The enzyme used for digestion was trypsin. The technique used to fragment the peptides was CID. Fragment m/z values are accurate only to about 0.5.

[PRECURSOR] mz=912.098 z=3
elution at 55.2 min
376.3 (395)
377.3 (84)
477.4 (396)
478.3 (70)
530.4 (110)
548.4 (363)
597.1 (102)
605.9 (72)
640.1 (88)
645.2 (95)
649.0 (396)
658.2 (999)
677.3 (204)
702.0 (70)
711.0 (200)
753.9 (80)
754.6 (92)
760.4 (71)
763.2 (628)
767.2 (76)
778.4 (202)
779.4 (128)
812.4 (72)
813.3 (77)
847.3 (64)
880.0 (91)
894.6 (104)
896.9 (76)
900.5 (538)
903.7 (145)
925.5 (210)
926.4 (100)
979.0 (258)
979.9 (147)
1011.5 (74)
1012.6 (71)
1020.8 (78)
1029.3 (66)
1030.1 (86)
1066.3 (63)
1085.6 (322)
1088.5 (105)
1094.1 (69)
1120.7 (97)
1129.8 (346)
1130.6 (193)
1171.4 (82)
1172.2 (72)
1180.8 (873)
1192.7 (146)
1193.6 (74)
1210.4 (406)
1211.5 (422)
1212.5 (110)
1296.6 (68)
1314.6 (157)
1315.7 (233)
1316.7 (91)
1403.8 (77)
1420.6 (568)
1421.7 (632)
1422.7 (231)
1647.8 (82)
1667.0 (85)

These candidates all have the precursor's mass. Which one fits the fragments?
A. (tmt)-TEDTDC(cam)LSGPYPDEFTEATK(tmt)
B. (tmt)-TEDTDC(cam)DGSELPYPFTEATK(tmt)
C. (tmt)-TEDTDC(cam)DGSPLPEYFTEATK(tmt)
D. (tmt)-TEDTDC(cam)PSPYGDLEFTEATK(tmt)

Candidate C, (tmt)-TEDTDC(cam)DGSPLPEYFTEATK(tmt).

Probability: 0.99
Peak labels:
b4-H2O or y9++: 658.2
b11 13C: 1421.7
y11++: 763.2
b11: 1420.6
b9: 1210.4
y2: 477.4
y1: 376.3
y3: 548.4
b18++: 1129.8
b15++: 979.0
y6: 925.5
y4: 677.3
y5: 778.4
b11++: 711.0
y9: 1314.6
y5 13C: 779.4
y3-H2O: 530.4
y7: 1088.5
y6 13C: 926.4
b18-H2O++: 1120.7
b10-H2O++: 645.2
y16++: 1030.1
y1 13C: 377.3
y11-H2O++: 753.9
b9++: 605.9
y5-H2O: 760.4
y2 13C: 478.3
b11-H2O++: 702.0
b17++: 1094.1
y9-H2O: 1296.6
b16++: 1029.3
b7: 1066.3